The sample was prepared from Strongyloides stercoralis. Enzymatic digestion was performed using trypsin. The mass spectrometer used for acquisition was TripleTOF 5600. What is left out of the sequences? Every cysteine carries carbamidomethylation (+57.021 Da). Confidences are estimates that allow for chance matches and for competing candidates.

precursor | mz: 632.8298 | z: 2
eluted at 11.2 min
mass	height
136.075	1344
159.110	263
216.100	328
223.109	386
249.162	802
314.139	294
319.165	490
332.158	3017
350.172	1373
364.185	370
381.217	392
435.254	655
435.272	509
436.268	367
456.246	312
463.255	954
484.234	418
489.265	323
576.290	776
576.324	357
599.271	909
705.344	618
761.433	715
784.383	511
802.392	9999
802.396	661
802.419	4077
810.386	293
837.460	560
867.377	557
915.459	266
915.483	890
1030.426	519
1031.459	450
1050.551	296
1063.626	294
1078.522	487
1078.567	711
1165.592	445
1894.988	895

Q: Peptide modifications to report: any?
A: No, none.

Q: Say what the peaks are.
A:
319.17: y(3)+ +DGK
489.27: y(5)+ +GI
576.29: y(6)+ +S
705.34: y(7)+ +E
802.40: y(8)+ +P
915.48: y(9)+ +I
1078.52: y(10)+ +Y
1165.59: y(11)+ +S
350.17: b(3)+ +VSY
463.26: b(4)+ +I
784.38: y(8)-H2O+
332.16: b(3)-H2O+
364.19: int SYI
599.27: int PESGID
136.08: Y immonium

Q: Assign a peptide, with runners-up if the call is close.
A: VSYIPESGIDGK [almost certain, 99%]

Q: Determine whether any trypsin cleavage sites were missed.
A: Missed sites: 0.

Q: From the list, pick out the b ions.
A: b3 and b4.

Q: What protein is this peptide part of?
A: Sodium/potassium-transporting ATPase subunit beta (A0A913I1V7), residues 261 to 272 (not unique: other genes encoding it, 1).

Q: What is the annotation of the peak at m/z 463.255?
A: The peak at m/z 463.255 is b(4)+: the first 4 residues (VSYI), charge 1+.